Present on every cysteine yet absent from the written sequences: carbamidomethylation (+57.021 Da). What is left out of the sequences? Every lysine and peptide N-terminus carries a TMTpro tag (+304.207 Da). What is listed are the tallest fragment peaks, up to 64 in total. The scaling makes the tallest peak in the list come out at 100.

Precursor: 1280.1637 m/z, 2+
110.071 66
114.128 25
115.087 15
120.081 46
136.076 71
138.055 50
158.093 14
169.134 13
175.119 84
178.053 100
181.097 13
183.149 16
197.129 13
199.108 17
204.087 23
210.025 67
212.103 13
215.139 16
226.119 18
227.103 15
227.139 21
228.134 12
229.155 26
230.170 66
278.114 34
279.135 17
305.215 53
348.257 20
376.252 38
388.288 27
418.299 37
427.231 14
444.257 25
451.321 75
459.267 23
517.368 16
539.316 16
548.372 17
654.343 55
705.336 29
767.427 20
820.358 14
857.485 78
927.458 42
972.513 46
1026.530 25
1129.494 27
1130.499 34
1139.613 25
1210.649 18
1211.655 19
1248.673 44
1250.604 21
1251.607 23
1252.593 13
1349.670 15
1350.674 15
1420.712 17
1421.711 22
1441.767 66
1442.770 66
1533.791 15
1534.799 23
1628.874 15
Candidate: AYDLCVLAVYDDGATALPATR (confidence 0.99)
PTMs: only the fixed ones
Theoretical neutral mass: 2558.3011 Da
Precursor mass error: +4.6 ppm
Explained intensity: 40%
Source protein: Leucine-rich repeat and fibronectin type III domain-containing protein 1 (Lrfn1, Q2WF71)
Location: 488-508
Residues whose order the peaks leave open: Y10-D11, G13-L17, P18-T20
Explained peaks: Y immonium (136.076); y1-NH3 (158.093); y1 (175.119); tag ion (305.215); a1 (348.257); b1 (376.252); y4-NH3 (427.231); y4 (444.257); b2 (539.316); b3 (654.343); b4 (767.427); y9 (857.485); b5 (927.458); y10 (972.513); b6 (1026.530); b7 (1139.613); b8 (1210.649); b8 M+1 (1211.655); y12 (1250.604); y12 M+1 (1251.607); y13 (1349.670); y13 M+1 (1350.674); y14 (1420.712); y14 M+1 (1421.711); y15 (1533.791); y15 M+1 (1534.799)

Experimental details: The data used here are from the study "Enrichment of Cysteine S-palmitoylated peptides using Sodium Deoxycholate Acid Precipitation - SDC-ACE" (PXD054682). The study covers Acyrthosiphon pisum and Mus musculus. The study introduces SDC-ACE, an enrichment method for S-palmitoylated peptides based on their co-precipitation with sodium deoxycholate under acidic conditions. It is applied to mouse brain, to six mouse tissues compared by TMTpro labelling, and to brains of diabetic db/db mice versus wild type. The sample: material: tissue membrane protein fraction (pooled TMT mix of six tissues); tmt channels: kidney, heart, brain, liver, brown adipose tissue, white adipose tissue (2 replicates each), tissue mixture; extract: SDC-ACE enriched de-palmitoylated peptides; method: TMTpro labelling, high pH RP fractionation, Orbitrap Exploris 480, HCD; fraction: high pH fraction 05. The protease used was trypsin. Acquired with HCD fragmentation.